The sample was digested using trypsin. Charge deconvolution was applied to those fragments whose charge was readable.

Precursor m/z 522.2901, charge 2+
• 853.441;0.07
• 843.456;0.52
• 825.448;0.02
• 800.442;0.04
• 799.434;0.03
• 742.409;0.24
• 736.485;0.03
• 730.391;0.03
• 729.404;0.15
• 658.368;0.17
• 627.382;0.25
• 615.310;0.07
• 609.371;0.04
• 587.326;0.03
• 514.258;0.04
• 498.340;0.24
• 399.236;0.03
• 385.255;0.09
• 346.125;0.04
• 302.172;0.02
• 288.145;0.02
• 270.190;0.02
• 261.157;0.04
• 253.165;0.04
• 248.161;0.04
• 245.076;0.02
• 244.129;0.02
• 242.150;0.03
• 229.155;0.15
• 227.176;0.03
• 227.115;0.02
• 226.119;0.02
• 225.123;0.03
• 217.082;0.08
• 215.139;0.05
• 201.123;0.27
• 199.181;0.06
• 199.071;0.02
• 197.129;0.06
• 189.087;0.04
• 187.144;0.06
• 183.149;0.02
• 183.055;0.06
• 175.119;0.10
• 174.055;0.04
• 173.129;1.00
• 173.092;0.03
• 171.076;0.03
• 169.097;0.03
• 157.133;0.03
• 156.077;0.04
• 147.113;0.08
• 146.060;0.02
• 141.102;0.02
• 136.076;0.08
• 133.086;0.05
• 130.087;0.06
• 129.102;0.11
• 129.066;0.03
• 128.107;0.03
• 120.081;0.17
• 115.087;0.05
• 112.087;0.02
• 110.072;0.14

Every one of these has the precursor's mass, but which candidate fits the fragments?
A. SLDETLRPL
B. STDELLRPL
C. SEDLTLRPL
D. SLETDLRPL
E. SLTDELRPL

E.

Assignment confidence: 99%
Assignments: 112.087 immonium R-NH3 | 173.129 a2 | 187.144 int. LT-CO | 189.087 int. TD-CO | 197.129 int. LT-H2O | 199.071 int. TD-H2O | 201.123 b2 | 215.139 int. LT | 217.082 int. TD | 229.155 y2 | 245.076 int. DE | 270.190 int. LR | 302.172 b3 | 346.125 int. TDE | 385.255 y3 | 399.236 int. ELR | 498.340 y4 | 514.258 int. DELR | 609.371 y5-H2O | 627.382 y5 | 742.409 y6 | 825.448 y7-H2O | 843.456 y7